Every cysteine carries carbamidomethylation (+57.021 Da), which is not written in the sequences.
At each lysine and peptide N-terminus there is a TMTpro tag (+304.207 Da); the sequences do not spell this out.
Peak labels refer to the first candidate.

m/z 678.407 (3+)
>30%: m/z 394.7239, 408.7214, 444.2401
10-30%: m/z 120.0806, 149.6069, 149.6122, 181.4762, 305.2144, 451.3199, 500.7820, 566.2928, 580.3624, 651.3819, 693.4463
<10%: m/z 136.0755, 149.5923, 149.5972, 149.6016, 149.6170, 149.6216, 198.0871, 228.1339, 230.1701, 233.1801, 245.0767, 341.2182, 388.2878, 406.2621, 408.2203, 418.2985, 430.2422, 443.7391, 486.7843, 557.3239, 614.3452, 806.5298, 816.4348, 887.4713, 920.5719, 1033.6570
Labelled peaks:
- y1 +K, 451.32
- y2 +E, 580.36
- y3 +L, 693.45
- y4 +I, 806.53
- y5 +N, 920.57
- y6 +L, 1033.66
- b1 +T, 406.26
- b2 +C, 566.29
- b4 +LH, 816.43
- b4++, 408.72
- b5 +A, 887.47
- b5++, 444.24
- b6++ +I, 500.78
- b7++ +L, 557.32
- b8++ +N, 614.35
- a3, 651.38
- LN internal, 228.13
- ILN internal, 341.22
- whole tag, 305.21
Call: TCLHAILNILEK
Confidence: very high
Modified residues: only the fixed ones
Formula: C79[13C]14H159N19[15N]4O24S
Monoisotopic mass: 2032.2000 Da
Matched intensity: 64%
Bonds covered: 10 of 11
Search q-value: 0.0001
Measured neutral mass: 2032.199 Da
Stretches of unproven order: L3-H4

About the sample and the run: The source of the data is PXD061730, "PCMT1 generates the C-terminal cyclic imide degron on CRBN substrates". Species listed for the study: Homo sapiens and Mus musculus. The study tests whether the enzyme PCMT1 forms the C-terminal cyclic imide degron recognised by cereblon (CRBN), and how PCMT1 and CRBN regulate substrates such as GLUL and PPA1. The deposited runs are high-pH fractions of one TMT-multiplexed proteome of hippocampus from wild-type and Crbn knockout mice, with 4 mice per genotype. enzyme=trypsin. Instrument: Orbitrap Eclipse; fragmentation: HCD.